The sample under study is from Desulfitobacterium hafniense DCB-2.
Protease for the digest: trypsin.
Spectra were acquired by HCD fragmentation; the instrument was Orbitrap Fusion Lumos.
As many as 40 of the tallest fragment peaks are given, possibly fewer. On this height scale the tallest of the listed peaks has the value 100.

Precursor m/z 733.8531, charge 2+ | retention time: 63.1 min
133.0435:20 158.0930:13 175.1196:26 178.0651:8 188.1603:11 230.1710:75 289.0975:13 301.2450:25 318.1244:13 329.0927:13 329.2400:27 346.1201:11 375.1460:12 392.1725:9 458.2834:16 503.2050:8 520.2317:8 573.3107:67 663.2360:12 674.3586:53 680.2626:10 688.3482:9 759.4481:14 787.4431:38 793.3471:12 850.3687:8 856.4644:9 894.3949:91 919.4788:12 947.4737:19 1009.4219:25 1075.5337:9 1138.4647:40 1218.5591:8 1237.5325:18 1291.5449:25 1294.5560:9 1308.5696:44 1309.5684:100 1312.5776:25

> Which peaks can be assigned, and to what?
y1 = 175.12; y3 = 392.17; y4 = 520.23; y5 = 680.26; y6 = 793.35; y7 = 894.39; y8 = 1009.42; y9 = 1138.46; b1 = 329.24; b2 = 458.28; b3 = 573.31; b4 = 674.36; b5 = 787.44; b6 = 947.47; b7 = 1075.53; y1-NH3 = 158.09; y2-NH3 = 318.12; y3-NH3 = 375.15; y4-NH3 = 503.21; y5-NH3 = 663.24; a1 = 301.25; a5 = 759.45; a6 = 919.48; internal-C[Carbamidomethyl]Q = 289.10; internal-C[Carbamidomethyl]QG = 346.12; C(cam) immonium = 133.04; tag ion = 230.17

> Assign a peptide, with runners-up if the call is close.
1. [TMT6plex]-VEDTLC[Carbamidomethyl]QGC[Carbamidomethyl]R	confident

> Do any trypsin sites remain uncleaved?
Zero.